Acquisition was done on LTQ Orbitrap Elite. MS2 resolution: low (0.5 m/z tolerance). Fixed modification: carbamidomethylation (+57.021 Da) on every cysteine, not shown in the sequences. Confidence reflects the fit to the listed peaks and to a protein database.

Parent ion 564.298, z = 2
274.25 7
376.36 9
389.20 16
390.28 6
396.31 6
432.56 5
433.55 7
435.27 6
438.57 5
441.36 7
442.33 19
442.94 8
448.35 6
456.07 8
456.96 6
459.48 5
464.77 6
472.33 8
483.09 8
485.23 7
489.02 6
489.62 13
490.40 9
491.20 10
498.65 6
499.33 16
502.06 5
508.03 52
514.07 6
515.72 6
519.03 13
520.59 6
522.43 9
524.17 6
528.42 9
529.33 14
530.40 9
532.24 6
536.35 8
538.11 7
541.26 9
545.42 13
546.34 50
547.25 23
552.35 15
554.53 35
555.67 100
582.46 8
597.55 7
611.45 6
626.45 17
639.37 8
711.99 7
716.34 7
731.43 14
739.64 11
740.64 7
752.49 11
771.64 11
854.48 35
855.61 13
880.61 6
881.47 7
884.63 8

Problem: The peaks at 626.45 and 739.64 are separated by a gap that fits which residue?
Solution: The gap comes to 113.19. The residue that fits is leucine or isoleucine (L/I), residue mass 113.08.

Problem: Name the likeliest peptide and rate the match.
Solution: ICDLHLQTK
Conf.: 0.99
Competing matches: -

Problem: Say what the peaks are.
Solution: y3 at 376.36, y4 at 489.62, y5 at 626.45, y6 at 739.64, y7 at 854.48, y8^2+ at 508.03, b2 at 274.25, b3 at 389.20, b5 at 639.37, b6 at 752.49, b7 at 880.61, y4-NH3 at 472.33, parent-H2O^2+ at 555.67, b3 iso1 at 390.28, y7 iso1 at 855.61